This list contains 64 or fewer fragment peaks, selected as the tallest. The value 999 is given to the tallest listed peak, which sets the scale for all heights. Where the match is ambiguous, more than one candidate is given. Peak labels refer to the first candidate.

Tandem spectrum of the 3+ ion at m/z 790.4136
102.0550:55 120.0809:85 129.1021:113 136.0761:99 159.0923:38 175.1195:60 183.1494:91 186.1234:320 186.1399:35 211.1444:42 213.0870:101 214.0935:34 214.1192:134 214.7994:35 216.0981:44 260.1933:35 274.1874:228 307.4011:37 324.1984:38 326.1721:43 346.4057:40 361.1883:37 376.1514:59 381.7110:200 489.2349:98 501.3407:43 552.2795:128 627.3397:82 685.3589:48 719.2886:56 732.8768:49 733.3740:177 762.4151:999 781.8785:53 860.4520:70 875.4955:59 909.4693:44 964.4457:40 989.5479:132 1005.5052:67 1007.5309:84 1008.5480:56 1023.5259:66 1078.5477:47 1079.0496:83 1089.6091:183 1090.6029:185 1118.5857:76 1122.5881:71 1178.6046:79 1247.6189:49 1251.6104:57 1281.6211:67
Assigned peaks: {"y1": 175.12, "y2": 274.19, "y4": 552.28, "y6": 762.42, "y6^2": 381.71, "y7": 875.50, "y8": 989.55, "y9": 1118.59, "y10": 1247.62, "y17^2": 1078.55, "b2": 214.12, "b3": 361.19, "b7": 860.45, "b8": 1023.53, "b9": 1122.59, "b10": 1251.61, "b15^2": 909.47, "b8-H2O": 1005.51, "a2": 186.12, "int. LP-CO": 183.15, "int. LP": 211.14, "int. PIYD": 489.23, "imm(E)": 102.06, "imm(F)": 120.08, "imm(Y)": 136.08, "y17^2 13C": 1079.05}
Candidates, best first:
1) NVFELKEYVEENLPIYDVR [90%]
PTMs: none; Chemical formula: C109H165N25O34; Monoisotopic mass: 2368.1951 Da; Share of listed intensity explained: 65%; Cleavages seen: 12 of 18; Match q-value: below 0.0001; Source protein: ATP-dependent 6-phosphofructokinase (pfkA, F0RIS0); Species: Cellulophaga lytica

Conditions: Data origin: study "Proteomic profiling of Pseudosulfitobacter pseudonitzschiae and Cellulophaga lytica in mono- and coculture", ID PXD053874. Organisms in this study: Cellulophaga lytica and Pseudosulfitobacter pseudonitzschiae. Experimental condition: material: cells from agar colonies; medium: RMAR agar (1.2% agar). Enzymatic digestion was performed using trypsin. Fragmentation by HCD; spectra measured on Orbitrap Exploris 480.